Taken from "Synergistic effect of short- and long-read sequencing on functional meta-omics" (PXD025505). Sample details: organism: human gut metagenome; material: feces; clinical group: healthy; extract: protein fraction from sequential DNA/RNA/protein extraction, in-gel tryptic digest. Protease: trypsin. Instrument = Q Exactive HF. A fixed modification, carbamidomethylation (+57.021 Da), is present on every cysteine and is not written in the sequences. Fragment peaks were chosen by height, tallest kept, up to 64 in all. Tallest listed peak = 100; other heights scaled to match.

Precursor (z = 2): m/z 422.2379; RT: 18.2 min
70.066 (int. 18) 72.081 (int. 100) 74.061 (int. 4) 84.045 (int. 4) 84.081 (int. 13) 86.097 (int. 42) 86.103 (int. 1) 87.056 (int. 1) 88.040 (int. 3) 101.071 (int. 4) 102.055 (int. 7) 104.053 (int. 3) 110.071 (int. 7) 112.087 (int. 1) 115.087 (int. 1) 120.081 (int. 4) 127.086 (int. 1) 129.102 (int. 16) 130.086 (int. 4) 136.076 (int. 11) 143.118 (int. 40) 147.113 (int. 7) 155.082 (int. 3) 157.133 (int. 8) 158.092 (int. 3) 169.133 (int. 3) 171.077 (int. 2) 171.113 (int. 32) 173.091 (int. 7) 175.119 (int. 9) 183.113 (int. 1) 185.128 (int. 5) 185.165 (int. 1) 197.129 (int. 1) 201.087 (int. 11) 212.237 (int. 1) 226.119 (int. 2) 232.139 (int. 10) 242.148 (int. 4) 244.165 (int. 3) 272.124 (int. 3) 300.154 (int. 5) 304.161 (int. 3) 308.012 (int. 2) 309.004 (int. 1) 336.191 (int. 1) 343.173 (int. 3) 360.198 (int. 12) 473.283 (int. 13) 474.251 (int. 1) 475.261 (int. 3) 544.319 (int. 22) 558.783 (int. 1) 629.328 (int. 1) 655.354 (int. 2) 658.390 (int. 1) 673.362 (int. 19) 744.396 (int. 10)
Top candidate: VAEALQGR
Posterior probability: 99%
PTMs: none; Formula: C35H62N12O12; Calculated monoisotopic mass: 842.4610 Da; Share of listed intensity explained: 75%
Peak labels: 72.081: immonium V; 84.045: immonium E-18; 86.097: immonium L/I; 101.071: immonium Q; 102.055: immonium E; 112.087: immonium R-17; 143.118: a2; 157.133: internal-AL-28; 158.092: y1-17; 171.113: b2; 173.091: internal-AE-28; 175.119: y1; 185.128: internal-AL; 201.087: internal-AE; 232.139: y2; 242.148: internal-LQ; 272.124: internal-AEA; 300.154: b3; 343.173: y3-17; 360.198: y3; 473.283: y4; 544.319: y5; 655.354: y6-18; 673.362: y6; 744.396: y7